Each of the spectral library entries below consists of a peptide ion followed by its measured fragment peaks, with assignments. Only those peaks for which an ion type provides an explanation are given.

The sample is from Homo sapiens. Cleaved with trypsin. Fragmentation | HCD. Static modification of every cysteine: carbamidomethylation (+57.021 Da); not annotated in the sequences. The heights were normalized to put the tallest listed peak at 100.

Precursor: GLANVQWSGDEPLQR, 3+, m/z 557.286
(127.051,3) int SG-H2O
(143.119,44) a2
(145.062,4) int SG
(158.094,3) y1-NH3
(159.093,29) imm. W
(171.114,23) b2
(173.057,4) int GD
(175.120,17) y1
(186.089,17) int AN
(186.125,7) int NV-CO
(214.119,4) int NV
(228.136,7) int VQ
(242.152,7) b3
(245.079,5) int DE
(257.162,26) y4²⁺
(260.090,9) int SGD
(285.157,10) int ANV
(286.153,5) y2-NH3
(287.153,3) int QW-CO
(302.099,3) int GDE
(303.180,14) y2
(315.148,3) int QW
(339.205,3) int PLQ
(342.178,6) int NVQ
(356.196,6) b4
(389.132,3) int SGDE
(413.214,3) int ANVQ
(416.265,16) y3
(427.268,4) a5
(438.238,11) b5-NH3
(446.168,4) int WSGD
(455.265,10) b5
(496.291,6) y4-NH3
(513.318,100) y4
(566.297,10) b6-NH3
(583.330,4) b6
(599.293,7) y10-H2O²⁺
(624.351,12) y5-H2O
(642.362,34) y5
(752.378,4) b7-NH3
(757.389,12) y6
(769.398,3) b7
(796.397,2) y7-H2O
(814.411,41) y7
(883.437,5) y8-H2O
(901.444,33) y8
(1069.518,3) y9-H2O
(1087.522,16) y9
(1215.582,3) y10
P(correct): 99%